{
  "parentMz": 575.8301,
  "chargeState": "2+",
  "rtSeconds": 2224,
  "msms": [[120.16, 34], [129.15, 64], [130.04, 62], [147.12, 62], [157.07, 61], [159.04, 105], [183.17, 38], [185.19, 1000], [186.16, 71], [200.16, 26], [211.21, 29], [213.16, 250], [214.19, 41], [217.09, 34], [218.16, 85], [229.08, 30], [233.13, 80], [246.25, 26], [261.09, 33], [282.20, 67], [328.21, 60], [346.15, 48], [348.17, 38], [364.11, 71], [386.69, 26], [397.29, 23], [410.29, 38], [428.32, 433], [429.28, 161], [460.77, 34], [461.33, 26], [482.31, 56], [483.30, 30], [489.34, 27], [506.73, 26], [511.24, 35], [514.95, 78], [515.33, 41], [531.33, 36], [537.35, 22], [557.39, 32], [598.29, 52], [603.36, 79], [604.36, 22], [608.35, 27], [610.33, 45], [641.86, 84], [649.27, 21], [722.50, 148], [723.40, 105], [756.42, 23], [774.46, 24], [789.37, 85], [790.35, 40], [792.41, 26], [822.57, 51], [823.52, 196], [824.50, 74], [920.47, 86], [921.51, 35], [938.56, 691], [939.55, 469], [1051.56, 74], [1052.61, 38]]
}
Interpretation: VIDTFFPIAK
Match confidence: 0.99
PTMs: none
Chemical formula: C57H87N11O14
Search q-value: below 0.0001
Protein match: A-type ATP synthase subunit A (atpA, A9A2R0)
Location: 217-226
Order not shown by the fragments: P7-I8
Assignments: 185.19 = a2; 938.56 = y8; 939.55 = y8 isotope; 428.32 = y4; 213.16 = b2; 823.52 = y7; 429.28 = b4; 722.50 = y6; 723.40 = b6; 920.47 = y8-H2O; 218.16 = y2; 824.50 = y7 isotope; 1051.56 = y9; 129.15 = y1-H2O; 147.12 = y1; 328.21 = b3; 410.29 = y4-H2O; 1052.61 = y9 isotope; 120.16 = Imm-F; 557.39 = y5-H2O; 200.16 = y2-H2O; 792.41 = a7

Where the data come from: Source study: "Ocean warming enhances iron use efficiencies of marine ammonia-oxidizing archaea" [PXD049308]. Sample species: Nitrosopumilus maritimus SCM1. Sample details: strain: SCM1; material: whole cells; medium: trace metal clean medium with 1 mM ammonia. The proteins had been digested by trypsin. Instrument of acquisition: Orbitrap Fusion. MS2 resolution: low (0.5 m/z tolerance).